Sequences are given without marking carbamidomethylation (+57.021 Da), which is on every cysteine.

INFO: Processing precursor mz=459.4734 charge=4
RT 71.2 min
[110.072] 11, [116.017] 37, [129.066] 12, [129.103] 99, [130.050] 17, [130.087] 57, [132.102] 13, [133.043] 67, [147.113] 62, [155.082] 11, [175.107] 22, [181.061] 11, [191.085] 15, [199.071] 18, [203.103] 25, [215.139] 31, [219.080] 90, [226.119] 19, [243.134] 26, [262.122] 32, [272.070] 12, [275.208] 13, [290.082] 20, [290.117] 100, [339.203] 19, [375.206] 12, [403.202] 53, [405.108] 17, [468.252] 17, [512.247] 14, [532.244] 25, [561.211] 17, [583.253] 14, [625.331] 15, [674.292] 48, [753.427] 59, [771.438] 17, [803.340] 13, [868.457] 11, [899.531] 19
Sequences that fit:
#1 M[Oxidation]AALECEDPERELKK (very high, 99%)
Mass error: +2.4 ppm | Matched intensity: 67% | Bond coverage: 7 of 14 | Protein's organism: Homo sapiens | Residues whose order the peaks leave open: M1-A2, C6-D8, P9-L13
Marked peaks:
y1-H2O: 129.103
y1-NH3: 130.087
C(cam) immonium: 133.043
y1: 147.113
b2-CH4SO: 155.082
a2: 191.085
b2: 219.080
b3-CH4SO: 226.119
a3: 262.122
y2: 275.208
b3: 290.117
b4-CH4SO: 339.203
a4: 375.206
b4: 403.202
int(CED): 405.108
int(PERE): 512.247
b5: 532.244
int(PEREL): 625.331
int(PERELK): 753.427
y7: 899.531

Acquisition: Sample: Homo sapiens. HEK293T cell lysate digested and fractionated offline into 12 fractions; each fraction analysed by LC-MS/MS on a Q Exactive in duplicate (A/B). The digestion used trypsin. Fragmentation was done with HCD.